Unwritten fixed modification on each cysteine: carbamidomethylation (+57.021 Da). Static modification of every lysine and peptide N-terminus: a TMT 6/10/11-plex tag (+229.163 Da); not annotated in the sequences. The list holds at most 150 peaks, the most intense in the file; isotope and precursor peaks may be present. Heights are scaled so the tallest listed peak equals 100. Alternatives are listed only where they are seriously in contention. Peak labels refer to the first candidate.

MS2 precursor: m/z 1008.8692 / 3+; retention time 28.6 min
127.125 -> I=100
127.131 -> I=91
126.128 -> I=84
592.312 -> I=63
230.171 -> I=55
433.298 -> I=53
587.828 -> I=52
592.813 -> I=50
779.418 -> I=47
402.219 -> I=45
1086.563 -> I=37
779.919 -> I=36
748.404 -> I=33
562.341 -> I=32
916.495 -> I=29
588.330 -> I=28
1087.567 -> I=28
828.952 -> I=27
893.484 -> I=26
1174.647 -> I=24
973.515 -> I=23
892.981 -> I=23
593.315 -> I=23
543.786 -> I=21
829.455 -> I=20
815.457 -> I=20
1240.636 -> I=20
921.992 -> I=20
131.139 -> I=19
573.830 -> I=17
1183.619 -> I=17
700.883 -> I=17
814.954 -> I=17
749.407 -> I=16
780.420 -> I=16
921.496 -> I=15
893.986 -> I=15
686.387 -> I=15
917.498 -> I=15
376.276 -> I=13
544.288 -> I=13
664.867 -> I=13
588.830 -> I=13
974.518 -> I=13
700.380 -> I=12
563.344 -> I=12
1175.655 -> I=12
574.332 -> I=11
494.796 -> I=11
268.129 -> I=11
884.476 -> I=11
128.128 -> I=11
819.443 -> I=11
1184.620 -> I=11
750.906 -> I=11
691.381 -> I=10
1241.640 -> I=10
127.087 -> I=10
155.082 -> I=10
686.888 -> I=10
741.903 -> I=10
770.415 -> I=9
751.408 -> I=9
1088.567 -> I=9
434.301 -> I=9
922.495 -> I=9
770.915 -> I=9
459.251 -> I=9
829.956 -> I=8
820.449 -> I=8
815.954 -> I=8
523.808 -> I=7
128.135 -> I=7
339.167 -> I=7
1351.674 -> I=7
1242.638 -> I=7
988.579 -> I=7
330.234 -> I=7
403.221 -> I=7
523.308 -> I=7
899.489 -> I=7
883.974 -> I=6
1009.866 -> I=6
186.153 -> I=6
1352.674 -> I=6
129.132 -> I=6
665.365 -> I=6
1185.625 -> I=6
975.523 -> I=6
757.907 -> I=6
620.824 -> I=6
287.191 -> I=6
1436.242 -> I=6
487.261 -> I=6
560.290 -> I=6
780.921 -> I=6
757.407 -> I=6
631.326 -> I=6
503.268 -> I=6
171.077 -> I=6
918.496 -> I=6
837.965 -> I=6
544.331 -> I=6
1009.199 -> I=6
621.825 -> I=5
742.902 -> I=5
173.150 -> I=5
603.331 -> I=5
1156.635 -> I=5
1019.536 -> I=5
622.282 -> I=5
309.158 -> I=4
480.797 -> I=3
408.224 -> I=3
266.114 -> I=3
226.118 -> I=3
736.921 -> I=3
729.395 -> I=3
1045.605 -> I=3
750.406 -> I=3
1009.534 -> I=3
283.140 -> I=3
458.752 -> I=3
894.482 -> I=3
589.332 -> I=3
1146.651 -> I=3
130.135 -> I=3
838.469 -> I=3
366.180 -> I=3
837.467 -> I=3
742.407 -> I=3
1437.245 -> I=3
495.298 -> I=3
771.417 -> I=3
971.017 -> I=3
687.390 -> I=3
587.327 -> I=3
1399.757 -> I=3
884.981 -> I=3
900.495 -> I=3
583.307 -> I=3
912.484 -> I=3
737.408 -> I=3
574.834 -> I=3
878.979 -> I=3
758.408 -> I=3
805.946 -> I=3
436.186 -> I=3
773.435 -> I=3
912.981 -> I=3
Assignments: y1 376.276 | y2 433.298 | y3 562.341 | y4 691.381 | y5 748.404 | y6 819.443 | y7 916.495 | y7 2+ 458.752 | y8 973.515 | y8 2+ 487.261 | y9 1086.563 | y9 2+ 543.786 | y10 1183.619 | y10 2+ 592.312 | y11 1240.636 | y11 2+ 620.824 | b1 287.191 | b2 402.219 | b3 503.268 | b4 560.290 | b5 631.326 | b6 988.579 | b6 2+ 494.796 | b7 1045.605 | b7 2+ 523.308 | b8 1174.647 | b8 2+ 587.828 | b10 2+ 664.867 | b11 1399.757 | b11 2+ 700.380 | b12 2+ 750.906 | b13 2+ 779.418 | b14 2+ 828.952 | b15 2+ 892.981 | b16 2+ 921.496 | y3-H2O 544.331 | y10-H2O 2+ 583.307 | y12-NH3 1351.674 | b8-H2O 1156.635 | b12-H2O 2+ 741.903 | b13-H2O 2+ 770.415 | b15-H2O 2+ 883.974 | b15-NH3 2+ 884.476 | b16-H2O 2+ 912.484 | a5 603.331 | a8 1146.651 | PG-CO internal 127.087 | PG internal 155.082 | P[+15.9949]G internal 171.077 | PGA internal 226.118 | GPP[+15.9949] internal 268.129 | QGP internal 283.140 | P[+15.9949]GPA internal 339.167 | tag ion 230.171 | tag reporter 126.128 | tag reporter 127.125 | tag reporter 127.131 | tag reporter 128.128 | tag reporter 128.135 | tag reporter 129.132 | tag reporter 130.135 | tag reporter 131.139 | b2 M+1 403.221 | y2 M+1 434.301 | b6 2+ M+1 495.298 | b7 2+ M+1 523.808 | y9 2+ M+1 544.288 | y3 M+1 563.344 | b8 2+ M+1 588.330 | b8 2+ M+2 588.830 | b8 2+ M+3 589.332 | y10 2+ M+1 592.813 | y10 2+ M+2 593.315 | b10 2+ M+1 665.365 | b11 2+ M+1 700.883 | b12-H2O 2+ M+1 742.407 | y5 M+1 749.407 | y5 M+2 750.406 | b12 2+ M+1 751.408 | b13-H2O 2+ M+1 770.915 | b13-H2O 2+ M+2 771.417 | b13 2+ M+1 779.919 | b13 2+ M+2 780.420 | b13 2+ M+3 780.921 | y6 M+1 820.449 | b14 2+ M+1 829.455 | b14 2+ M+2 829.956 | b15-NH3 2+ M+1 884.981 | b15 2+ M+1 893.484 | b15 2+ M+2 893.986 | b15 2+ M+3 894.482 | b16-H2O 2+ M+1 912.981 | y7 M+1 917.498 | y7 M+2 918.496 | b16 2+ M+1 921.992 | b16 2+ M+2 922.495 | y8 M+1 974.518 | y8 M+2 975.523 | y9 M+1 1087.567 | y9 M+2 1088.567 | b8 M+1 1175.655 | y10 M+1 1184.620 | y10 M+2 1185.625 | y11 M+1 1241.640 | y11 M+2 1242.638 | y12-NH3 M+1 1352.674
Leading candidate: GDTGAKGEPGATGVQGPP[+15.9949]GPAGEEGK, probable
Monoisotopic mass: 3023.5768 Da
Mass error: +2.9 ppm
Matched intensity: 87%
Measured neutral mass: 3023.586 Da
Stretches of unproven order: P9-G10

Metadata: This sample is of Mus musculus origin. Conditions of this sample: strain: C57BL/6 background; material: tibialis anterior muscle; health: mixed: healthy and Duchenne muscular dystrophy models; multiplexed genotypes: wild type, mdx, mdx52 (3 mice each); fraction: IEF fraction 42. Proteins were subjected to digestion with trypsin. Instrument used: Q Exactive. Fragmentation used: HCD.